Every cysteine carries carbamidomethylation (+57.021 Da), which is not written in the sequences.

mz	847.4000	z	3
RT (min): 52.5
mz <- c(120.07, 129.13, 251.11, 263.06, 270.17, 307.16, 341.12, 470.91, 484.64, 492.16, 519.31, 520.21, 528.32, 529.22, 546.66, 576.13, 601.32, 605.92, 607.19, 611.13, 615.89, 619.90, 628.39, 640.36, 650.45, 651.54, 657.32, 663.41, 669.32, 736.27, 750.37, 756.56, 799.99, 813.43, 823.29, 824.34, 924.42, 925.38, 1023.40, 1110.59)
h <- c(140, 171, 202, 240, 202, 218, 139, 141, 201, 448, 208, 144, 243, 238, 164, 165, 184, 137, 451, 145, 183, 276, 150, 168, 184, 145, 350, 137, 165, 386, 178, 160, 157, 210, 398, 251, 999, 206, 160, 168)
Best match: FDPTTTKPENVSLSVTSEN[Deamidated]GQCK (confident)
Modified residues: deamidation on N19 | Chemical formula: C106H170N28O42S | Intensity explained: 55% | Precursor neutral mass: 2539.178 Da | Order taken from the database: F1-D2, P3-T6, K7-V11, S12-L13, G20-Q21, C22-K23
Peak assignments:
120.07	imm F
129.13	y1-H2O+
263.06	b2+
307.16	y2+
492.16	y4+
607.19	y5+
615.89	b11++
650.45	b12-H2O++
663.41	b6+
736.27	y6+
750.37	b14-H2O++
799.99	b15-H2O++
823.29	y7+
824.34	y7+ iso1
924.42	y8+
925.38	y8+ iso1
1023.40	y9+
1110.59	y10+

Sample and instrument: Organisms in this study: Rhizobium sp. Leaf68 and Sphingomonas sp. Leaf257. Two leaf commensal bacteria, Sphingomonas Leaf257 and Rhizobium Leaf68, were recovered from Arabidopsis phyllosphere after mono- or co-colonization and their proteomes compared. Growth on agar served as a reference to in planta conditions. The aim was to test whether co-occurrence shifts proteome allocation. Digestion enzyme: trypsin. Fragment spectra were generated by HCD and measured on Orbitrap Fusion. MS2 resolution: low (0.5 m/z tolerance).